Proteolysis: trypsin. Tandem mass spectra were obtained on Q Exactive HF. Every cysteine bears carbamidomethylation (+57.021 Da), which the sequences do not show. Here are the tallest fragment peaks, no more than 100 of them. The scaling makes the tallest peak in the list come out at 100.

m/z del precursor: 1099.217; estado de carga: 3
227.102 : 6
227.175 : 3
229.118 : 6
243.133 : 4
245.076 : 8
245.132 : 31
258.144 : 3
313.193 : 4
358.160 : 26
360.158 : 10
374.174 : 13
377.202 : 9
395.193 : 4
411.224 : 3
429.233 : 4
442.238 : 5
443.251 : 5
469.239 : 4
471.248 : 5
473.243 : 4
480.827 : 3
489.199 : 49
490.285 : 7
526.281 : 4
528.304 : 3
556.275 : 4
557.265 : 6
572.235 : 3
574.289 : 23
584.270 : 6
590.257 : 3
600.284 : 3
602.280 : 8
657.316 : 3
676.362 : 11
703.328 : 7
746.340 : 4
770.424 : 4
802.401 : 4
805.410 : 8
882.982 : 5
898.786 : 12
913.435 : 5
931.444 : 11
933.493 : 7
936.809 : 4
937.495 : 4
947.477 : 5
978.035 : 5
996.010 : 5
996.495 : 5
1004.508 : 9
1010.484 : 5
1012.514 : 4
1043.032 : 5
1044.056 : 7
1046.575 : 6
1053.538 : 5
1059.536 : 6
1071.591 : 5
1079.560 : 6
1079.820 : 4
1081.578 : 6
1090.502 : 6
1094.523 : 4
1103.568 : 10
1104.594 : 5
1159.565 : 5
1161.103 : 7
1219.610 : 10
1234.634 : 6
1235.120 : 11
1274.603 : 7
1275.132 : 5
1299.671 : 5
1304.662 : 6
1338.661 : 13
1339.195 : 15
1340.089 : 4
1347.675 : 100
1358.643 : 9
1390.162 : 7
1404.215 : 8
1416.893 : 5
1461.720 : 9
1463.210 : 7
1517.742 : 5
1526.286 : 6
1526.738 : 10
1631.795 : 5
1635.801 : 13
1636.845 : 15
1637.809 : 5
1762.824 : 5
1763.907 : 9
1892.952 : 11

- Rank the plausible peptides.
  MLEDLPEFDTLVEKGEFQQIKEWLTEK
Posterior probability: 0.99
Other contenders: none in contention

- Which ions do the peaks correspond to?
  227.102 int PE | 229.118 int DL | 243.133 int LE | 245.076 int ED | 245.132 b(2) | 258.144 y(2)-H2O | 358.160 int LED | 374.174 b(3) | 377.202 y(3) | 429.233 int DTLV | 489.199 b(4) | 490.285 y(4) | 574.289 a(5) | 584.270 b(5)-H2O | 602.280 b(5) | 676.362 y(5) | 703.328 int PEFDTL | 805.410 y(6) | 933.493 y(7) | 1044.056 y(17)-H2O++ | 1046.575 y(8) | 1103.568 y(18)++ | 1161.103 y(19)++ | 1234.634 y(20)++ | 1338.661 y(22)-H2O++ | 1339.195 y(22)-NH3++ | 1347.675 y(22)++ | 1404.215 y(23)++ | 1461.720 y(24)++ | 1517.742 y(25)-NH3++ | 1526.286 y(25)++ | 1635.801 y(13) | 1763.907 y(14) | 1892.952 y(15)

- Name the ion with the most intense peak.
  For m/z 1347.675, the assignment is y(22)++: the last 22 residues (PEFDTLVEKGEFQQIKEWLTEK), charge 2+.